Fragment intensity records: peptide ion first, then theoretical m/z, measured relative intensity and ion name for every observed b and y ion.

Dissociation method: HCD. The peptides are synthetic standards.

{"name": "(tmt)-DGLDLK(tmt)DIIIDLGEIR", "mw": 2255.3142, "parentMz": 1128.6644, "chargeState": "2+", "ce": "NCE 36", "peaks": [[175.119,200,"y1"],[288.203,300,"y2"],[345.197,110,"b1"],[402.219,40,"b2"],[474.267,40,"y4"],[515.303,70,"b3"],[587.351,999,"y5"],[630.330,350,"b4"],[664.895,80,"b8^2+"],[702.378,60,"y6"],[721.437,100,"b9^2+"],[743.414,50,"b5"],[757.461,40,"y11^2+"],[814.003,529,"y12^2+"],[835.492,160,"b11^2+"],[871.517,130,"y13^2+"],[892.034,40,"b12^2+"],[920.545,40,"b13^2+"],[928.546,60,"y8"],[956.569,490,"y15^2+"],[985.067,130,"b14^2+"],[1041.630,430,"y9"],[1100.672,60,"b6"],[1156.657,100,"y10"],[1215.698,290,"b7"],[1328.783,110,"b8"],[1441.867,80,"b9"],[1513.915,40,"y11"],[1626.999,100,"y12"],[1669.978,190,"b11"],[1912.132,40,"y15"],[1969.126,40,"b14"]]}

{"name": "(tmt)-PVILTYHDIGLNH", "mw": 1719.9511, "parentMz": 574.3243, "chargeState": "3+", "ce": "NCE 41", "peaks": [[156.077,999,"y1"],[270.120,100,"y2"],[403.201,10,"y7^2+"],[426.291,310,"b2"],[440.225,60,"y4"],[527.318,20,"b7^2+"],[539.375,350,"b3"],[553.309,20,"y5"],[584.832,80,"b8^2+"],[652.460,160,"b4"],[668.336,30,"y6"],[753.507,150,"b5"],[805.395,20,"y7"],[916.570,40,"b6"]]}

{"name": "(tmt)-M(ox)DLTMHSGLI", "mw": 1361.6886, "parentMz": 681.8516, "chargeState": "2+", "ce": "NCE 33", "peaks": [[132.102,20,"y1"],[245.186,70,"y2"],[377.206,20,"b1"],[389.239,40,"y4"],[487.735,579,"b6^2+"],[492.233,110,"b2"],[526.298,190,"y5"],[531.252,549,"b7^2+"],[559.762,999,"b8^2+"],[605.317,60,"b3"],[616.304,619,"b9^2+"],[657.339,40,"y6"],[706.364,240,"b4"],[837.405,739,"b5"],[871.471,40,"y8"],[974.464,90,"b6"],[986.498,20,"y9"]]}

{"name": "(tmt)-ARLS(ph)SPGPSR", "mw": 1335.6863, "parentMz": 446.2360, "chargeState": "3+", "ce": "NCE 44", "peaks": [[175.119,999,"y1"],[229.158,979,"b2^2+"],[257.143,150,"y5^2+"],[262.151,40,"y2"],[301.207,220,"b1"],[359.204,200,"y3"],[416.225,599,"y4"],[457.308,60,"b2"],[489.752,40,"b7^2+"],[513.278,689,"y5"],[600.310,120,"y6"]]}

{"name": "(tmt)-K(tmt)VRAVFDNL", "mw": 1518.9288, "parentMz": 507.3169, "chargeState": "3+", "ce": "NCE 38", "peaks": [[132.102,153,"y1"],[246.145,28,"y2"],[294.218,28,"b1^2+"],[343.752,28,"b2^2+"],[421.802,55,"b3^2+"],[457.321,42,"b4^2+"],[506.855,83,"b5^2+"],[580.389,83,"b6^2+"],[637.903,999,"b7^2+"],[694.924,416,"b8^2+"]]}

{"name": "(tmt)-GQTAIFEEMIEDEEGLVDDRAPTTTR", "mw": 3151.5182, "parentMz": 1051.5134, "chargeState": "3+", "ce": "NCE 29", "peaks": [[175.119,260,"y1"],[401.730,779,"y7^2+"],[415.250,110,"b2"],[459.244,999,"y8^2+"],[516.298,80,"b3"],[516.757,80,"y9^2+"],[575.315,170,"y5"],[587.335,220,"b4"],[646.352,170,"y6"],[651.344,330,"y12^2+"],[700.419,370,"b5"],[715.865,180,"y13^2+"],[780.387,569,"y14^2+"],[802.453,60,"y7"],[837.900,80,"y15^2+"],[847.488,120,"b6"],[917.480,90,"y8"],[976.530,170,"b7"],[1024.484,100,"y18^2+"],[1105.573,180,"b8"],[1227.060,80,"y21^2+"],[1236.613,130,"b9"],[1283.603,50,"y22^2+"],[1349.697,130,"b10"],[1478.740,90,"b11"],[1593.767,150,"b12"],[1851.852,80,"b14"]]}

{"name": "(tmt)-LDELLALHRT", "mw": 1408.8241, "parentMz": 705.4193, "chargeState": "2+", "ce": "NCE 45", "peaks": [[120.066,10,"y1"],[276.167,200,"y2"],[343.254,340,"b1"],[413.226,160,"y3"],[458.281,779,"b2"],[526.310,60,"y4"],[587.324,969,"b3"],[597.347,80,"y5"],[700.408,999,"b4"],[710.431,70,"y6"],[813.492,739,"b5"],[823.515,120,"y7"],[884.529,559,"b6"],[952.557,190,"y8"],[997.613,110,"b7"],[1067.584,60,"y9"]]}

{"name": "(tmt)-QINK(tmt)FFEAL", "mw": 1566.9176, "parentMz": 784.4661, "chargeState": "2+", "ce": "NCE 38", "peaks": [[132.102,30,"y1"],[203.139,30,"y2"],[358.229,579,"b1"],[471.313,220,"b2"],[471.810,290,"b4^2+"],[545.345,430,"b5^2+"],[585.356,130,"b3"],[618.879,440,"b6^2+"],[683.400,999,"b7^2+"],[718.919,330,"b8^2+"],[942.614,20,"b4"],[983.576,50,"y6"],[1089.682,20,"b5"],[1097.619,120,"y7"],[1210.703,150,"y8"]]}

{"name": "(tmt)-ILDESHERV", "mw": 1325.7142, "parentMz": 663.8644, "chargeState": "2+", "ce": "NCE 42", "peaks": [[274.187,440,"y2"],[343.254,659,"b1"],[403.230,110,"y3"],[456.338,220,"b2"],[462.753,110,"b6^2+"],[527.274,130,"b7^2+"],[540.289,130,"y4"],[571.365,999,"b3"],[605.325,140,"b8^2+"],[627.321,390,"y5"],[700.408,539,"b4"],[756.363,719,"y6"],[787.440,669,"b5"],[924.499,100,"b6"],[984.474,200,"y8"],[1053.541,170,"b7"]]}

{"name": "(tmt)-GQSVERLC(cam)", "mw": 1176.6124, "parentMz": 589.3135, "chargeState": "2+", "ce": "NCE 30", "peaks": [[179.048,290,"y1"],[287.192,90,"b1"],[292.133,200,"y2"],[415.250,100,"b2"],[443.751,999,"b6^2+"],[448.234,290,"y3"],[500.293,589,"b7^2+"],[502.282,120,"b3"],[601.351,270,"b4"],[730.393,270,"b5"],[763.377,80,"y6"],[891.435,50,"y7"]]}

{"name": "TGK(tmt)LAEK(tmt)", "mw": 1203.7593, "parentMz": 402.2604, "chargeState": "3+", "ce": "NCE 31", "peaks": [[159.076,150,"b2"],[258.671,170,"b3^2+"],[288.681,10,"y3^2+"],[315.213,20,"b4^2+"],[350.731,20,"b5^2+"],[376.276,450,"y1"],[505.318,999,"y2"],[516.334,969,"b3"],[523.852,130,"y5^2+"],[552.363,100,"y6^2+"],[576.355,699,"y3"],[629.418,40,"b4"],[689.440,80,"y4"],[700.456,10,"b5"]]}